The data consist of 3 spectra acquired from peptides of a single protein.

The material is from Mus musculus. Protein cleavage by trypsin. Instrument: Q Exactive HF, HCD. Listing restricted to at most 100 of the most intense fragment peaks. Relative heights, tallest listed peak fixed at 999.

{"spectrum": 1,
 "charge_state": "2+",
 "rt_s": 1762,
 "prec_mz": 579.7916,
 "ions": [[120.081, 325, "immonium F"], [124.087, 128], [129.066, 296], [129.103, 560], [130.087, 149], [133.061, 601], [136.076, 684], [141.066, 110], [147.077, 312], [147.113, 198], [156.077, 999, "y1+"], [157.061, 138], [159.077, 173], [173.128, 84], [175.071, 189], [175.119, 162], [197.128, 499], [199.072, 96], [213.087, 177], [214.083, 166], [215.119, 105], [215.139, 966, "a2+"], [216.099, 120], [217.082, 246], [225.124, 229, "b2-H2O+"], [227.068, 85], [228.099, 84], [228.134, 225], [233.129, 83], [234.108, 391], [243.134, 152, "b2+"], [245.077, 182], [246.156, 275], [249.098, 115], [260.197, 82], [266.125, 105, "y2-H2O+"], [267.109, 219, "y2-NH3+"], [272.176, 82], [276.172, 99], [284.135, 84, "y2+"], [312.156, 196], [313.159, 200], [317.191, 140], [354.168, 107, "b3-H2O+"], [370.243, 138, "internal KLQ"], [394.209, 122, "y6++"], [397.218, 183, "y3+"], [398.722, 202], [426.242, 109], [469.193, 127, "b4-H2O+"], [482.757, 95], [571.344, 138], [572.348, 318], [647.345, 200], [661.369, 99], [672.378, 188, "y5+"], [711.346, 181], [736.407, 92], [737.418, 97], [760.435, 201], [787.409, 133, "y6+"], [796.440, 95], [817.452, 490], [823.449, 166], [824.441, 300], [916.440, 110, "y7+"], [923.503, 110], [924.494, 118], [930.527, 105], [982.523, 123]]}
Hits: {"ELEDFKLQH": "confident"}

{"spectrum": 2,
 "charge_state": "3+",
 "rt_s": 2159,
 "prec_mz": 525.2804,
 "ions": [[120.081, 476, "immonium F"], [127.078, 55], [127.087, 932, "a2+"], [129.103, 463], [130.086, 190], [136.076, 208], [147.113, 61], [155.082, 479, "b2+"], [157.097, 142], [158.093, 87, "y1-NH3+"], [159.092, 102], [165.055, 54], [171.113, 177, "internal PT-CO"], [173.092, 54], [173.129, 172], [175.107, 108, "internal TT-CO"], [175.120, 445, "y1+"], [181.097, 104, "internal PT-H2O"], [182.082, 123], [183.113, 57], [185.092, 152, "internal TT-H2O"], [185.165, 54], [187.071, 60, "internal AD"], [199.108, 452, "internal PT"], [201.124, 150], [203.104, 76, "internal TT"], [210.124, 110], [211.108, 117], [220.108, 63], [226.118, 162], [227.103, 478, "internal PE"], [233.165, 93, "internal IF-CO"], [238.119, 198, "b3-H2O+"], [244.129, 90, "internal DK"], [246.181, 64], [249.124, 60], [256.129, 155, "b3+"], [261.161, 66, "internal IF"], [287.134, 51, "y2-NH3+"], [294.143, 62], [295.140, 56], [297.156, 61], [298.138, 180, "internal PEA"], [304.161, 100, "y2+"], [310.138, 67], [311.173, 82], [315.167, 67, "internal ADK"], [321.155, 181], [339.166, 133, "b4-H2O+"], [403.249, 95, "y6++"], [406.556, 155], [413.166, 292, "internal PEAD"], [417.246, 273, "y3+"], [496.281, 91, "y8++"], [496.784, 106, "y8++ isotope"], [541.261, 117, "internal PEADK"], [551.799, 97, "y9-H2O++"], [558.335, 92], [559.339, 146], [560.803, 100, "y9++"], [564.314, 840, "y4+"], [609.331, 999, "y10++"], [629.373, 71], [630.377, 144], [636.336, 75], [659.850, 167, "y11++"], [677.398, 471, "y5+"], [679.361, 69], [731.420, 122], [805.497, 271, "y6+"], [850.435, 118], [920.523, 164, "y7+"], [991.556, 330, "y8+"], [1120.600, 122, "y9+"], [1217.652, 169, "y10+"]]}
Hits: {"GPTTPEADKIFLER": "confident"}

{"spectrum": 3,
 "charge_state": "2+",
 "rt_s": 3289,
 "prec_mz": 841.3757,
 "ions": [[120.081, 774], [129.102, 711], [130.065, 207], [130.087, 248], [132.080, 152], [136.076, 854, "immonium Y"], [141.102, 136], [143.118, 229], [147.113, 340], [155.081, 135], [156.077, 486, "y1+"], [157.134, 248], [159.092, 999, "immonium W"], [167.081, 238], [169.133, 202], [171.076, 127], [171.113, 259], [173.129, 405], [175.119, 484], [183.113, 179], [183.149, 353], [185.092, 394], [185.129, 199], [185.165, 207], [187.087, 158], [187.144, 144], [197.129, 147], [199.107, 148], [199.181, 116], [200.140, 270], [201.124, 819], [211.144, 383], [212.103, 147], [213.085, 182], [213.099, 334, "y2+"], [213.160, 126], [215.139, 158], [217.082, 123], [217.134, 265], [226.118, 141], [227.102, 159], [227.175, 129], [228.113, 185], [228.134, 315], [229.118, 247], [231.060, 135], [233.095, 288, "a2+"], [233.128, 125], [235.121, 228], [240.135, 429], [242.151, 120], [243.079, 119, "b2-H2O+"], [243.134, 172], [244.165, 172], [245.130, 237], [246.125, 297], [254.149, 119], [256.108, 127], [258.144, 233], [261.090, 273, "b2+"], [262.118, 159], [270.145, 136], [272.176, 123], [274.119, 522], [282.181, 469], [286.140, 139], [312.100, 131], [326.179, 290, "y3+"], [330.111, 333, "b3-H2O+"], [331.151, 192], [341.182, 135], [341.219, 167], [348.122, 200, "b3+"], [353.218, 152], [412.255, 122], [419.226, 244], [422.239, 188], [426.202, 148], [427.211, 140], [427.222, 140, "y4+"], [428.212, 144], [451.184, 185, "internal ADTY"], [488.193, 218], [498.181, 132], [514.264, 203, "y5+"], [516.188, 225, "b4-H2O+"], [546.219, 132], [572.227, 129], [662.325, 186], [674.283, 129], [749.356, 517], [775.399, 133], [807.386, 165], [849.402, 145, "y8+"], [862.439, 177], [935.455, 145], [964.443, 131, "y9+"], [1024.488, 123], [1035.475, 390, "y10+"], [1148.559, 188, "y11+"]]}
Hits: {"EMSWIADTYASTIGH": "fairly confident"}

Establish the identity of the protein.
Glutamate dehydrogenase 1, mitochondrial (Glud1, P26443).

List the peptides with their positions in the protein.
EMSWIADTYASTIGH (232-246), ELEDFKLQH (347-355), GPTTPEADKIFLER (407-420).

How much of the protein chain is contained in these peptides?
7% coverage, from 38 of 558 residues.